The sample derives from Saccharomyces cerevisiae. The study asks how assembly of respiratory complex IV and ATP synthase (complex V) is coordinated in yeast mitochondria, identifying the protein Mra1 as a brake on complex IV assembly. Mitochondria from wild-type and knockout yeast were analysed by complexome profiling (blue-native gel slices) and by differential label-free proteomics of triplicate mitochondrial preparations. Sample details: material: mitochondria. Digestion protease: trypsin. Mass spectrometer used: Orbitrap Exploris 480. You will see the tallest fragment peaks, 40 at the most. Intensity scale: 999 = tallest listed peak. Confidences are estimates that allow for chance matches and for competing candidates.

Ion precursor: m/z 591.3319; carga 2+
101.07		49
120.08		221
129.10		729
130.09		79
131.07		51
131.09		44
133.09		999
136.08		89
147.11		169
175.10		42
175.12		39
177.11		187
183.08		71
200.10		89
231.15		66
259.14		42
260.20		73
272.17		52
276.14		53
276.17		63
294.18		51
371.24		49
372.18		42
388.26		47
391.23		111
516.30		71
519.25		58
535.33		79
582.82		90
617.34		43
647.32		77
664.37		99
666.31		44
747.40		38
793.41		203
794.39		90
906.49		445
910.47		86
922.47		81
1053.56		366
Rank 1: KFLEEFQLK
Match confidence: very strong
Modifications: none
Molecular formula: C57H88N12O15
Intensity explained: 56%
Bond coverage: 8 of 8
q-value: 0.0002
Neutral mass: 1180.649 Da
Fragment annotation:
101.07		49 (imm Q)
120.08		221 (imm F)
129.10		729 (y1-H2O)
130.09		79 (y1-NH3)
131.07		51 (?)
131.09		44 (?)
133.09		999 (?)
136.08		89 (?)
147.11		169 (y1)
175.10		42 (?)
175.12		39 (?)
177.11		187 (?)
183.08		71 (?)
200.10		89 (?)
231.15		66 (?)
259.14		42 (b2-NH3)
260.20		73 (y2)
272.17		52 (?)
276.14		53 (internal FQ)
276.17		63 (b2)
294.18		51 (?)
371.24		49 (b3-H2O)
372.18		42 (internal LEE)
388.26		47 (y3)
391.23		111 (?)
516.30		71 (?)
519.25		58 (internal FLEE)
535.33		79 (y4)
582.82		90 (prec-NH3++)
617.34		43 (?)
647.32		77 (?)
664.37		99 (y5)
666.31		44 (?)
747.40		38 (?)
793.41		203 (y6)
794.39		90 (?)
906.49		445 (y7)
910.47		86 (?)
922.47		81 (b7)
1053.56		366 (y8)